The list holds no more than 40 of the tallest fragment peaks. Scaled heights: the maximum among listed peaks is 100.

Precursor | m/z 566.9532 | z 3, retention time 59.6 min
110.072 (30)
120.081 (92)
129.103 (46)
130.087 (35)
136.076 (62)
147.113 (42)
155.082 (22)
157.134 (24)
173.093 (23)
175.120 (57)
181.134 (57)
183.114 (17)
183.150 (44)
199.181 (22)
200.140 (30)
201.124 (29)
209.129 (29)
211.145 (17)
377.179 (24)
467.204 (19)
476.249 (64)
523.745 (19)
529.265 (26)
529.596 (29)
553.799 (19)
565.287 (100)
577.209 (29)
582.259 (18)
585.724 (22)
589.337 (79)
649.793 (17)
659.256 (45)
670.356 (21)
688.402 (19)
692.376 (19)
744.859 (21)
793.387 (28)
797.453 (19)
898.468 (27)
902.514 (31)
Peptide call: IPLSSQLPGDMVYIK, carrying a calcium ion in place of two protons (+37.947 Da) at an undetermined site, 40%
Fragment ions: [(129.103, "y1-H2O"), (130.087, "y1-NH3"), (136.076, "Y immonium"), (147.113, "y1"), (183.150, "a2"), (211.145, "b2"), (744.859, "y13++"), (793.387, "y14++")]

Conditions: Proteins were subjected to digestion with trypsin. Fragmentation by HCD.